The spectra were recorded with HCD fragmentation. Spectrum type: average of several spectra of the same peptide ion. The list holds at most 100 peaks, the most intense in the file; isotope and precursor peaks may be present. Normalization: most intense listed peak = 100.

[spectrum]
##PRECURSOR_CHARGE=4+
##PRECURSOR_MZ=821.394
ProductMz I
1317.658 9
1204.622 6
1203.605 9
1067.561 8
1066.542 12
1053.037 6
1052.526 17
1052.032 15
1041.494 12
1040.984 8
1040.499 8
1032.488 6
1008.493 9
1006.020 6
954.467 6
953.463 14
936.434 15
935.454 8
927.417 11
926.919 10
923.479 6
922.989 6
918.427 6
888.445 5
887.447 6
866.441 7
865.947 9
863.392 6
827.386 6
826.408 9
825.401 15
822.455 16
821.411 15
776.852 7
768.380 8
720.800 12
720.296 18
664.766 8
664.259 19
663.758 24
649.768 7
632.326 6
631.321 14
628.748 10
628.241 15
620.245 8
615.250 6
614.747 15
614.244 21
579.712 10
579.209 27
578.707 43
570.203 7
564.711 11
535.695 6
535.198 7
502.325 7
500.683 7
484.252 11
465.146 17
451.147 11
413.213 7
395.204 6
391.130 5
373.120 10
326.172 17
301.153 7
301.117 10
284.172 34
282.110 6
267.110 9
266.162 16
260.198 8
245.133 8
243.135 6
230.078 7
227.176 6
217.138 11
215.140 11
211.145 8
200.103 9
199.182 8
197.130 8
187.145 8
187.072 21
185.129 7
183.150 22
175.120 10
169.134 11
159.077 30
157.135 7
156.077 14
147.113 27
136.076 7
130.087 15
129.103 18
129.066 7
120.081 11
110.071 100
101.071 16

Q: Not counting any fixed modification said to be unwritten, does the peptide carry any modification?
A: Yes, report a potassium ion in place of a proton on E9.

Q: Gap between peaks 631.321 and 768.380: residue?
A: The observed gap, 137.059, agrees with the residue mass of histidine (H), 137.059.

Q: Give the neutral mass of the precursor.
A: That works out to 3281.547 Da: (m/z − 1.00728) × 4.

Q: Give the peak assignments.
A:
101.07 immonium Q
110.07 immonium H
120.08 immonium F
129.10 y1-H2O
130.09 y1-NH3
147.11 y1
159.08 a2
187.07 b2
266.16 y2-H2O
284.17 y2
301.12 b3
301.15 int(TAQ)
395.20 y3-H2O
413.21 y3
484.25 y4
631.32 y5
632.33 y5 isotope
768.38 y6
825.40 y7
826.41 y7 isotope
865.95 y15^2+
866.44 y15^2+ isotope
935.45 y8-H2O
936.43 y8-NH3
953.46 y8
954.47 y8 isotope
1066.54 y9
1067.56 y9 isotope
1203.61 y10
1204.62 y10 isotope
1317.66 y11

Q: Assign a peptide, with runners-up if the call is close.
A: DANDTGSTEVQVALLTAQINHLQGHFAEHK + a potassium ion in place of a proton (+37.956 Da) (site open) - secure

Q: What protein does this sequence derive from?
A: Small ribosomal subunit protein uS15 (rpsO, P0ADZ4), residues 18 to 47.

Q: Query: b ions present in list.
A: b2 and b3.

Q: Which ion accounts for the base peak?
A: The peak at m/z 110.071 is immonium H: the immonium ion of histidine.